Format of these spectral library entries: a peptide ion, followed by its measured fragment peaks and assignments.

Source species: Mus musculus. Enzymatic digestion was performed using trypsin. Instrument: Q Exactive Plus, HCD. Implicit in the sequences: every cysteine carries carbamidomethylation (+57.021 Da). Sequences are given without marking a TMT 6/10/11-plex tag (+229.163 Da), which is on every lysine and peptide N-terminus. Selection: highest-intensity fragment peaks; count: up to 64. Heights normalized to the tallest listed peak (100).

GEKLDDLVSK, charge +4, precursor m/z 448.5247
102.055	1	immonium E
109.076	20	?
110.060	2	?
110.071	6	?
120.081	3	?
136.075	2	?
167.101	1	?
169.133	1	?
173.149	1	?
175.119	3	?
176.159	1	?
183.112	1	?
185.055	3	?
187.144	4	?
188.159	2	?
199.118	2	?
200.139	3	?
213.050	1	?
228.133	3	?
229.185	1	?
230.076	2	?
230.169	17	tag ion
232.157	2	y2²⁺
248.180	10	?
256.149	1	?
263.190	3	?
271.645	1	?
280.650	4	?
287.191	1	b1
287.223	2	?
323.018	2	?
373.251	3	?
376.274	15	y1
387.248	7	b3²⁺
416.233	2	b2
423.234	3	?
429.793	2	?
431.086	1	?
443.790	4	b4²⁺
450.755	1	?
451.256	1	?
452.304	1	?
462.303	1	?
463.306	50	y2
473.291	1	?
501.303	15	b5²⁺
522.825	7	?
549.812	1	b6-H2O²⁺
558.318	2	?
558.817	100	b6²⁺
560.286	4	?
562.374	6	y3
601.362	3	?
615.358	10	b7²⁺
673.376	3	?
844.474	1	?
900.501	2	?
958.500	2	?
959.499	5	?
961.509	3	?
How sure: 0.99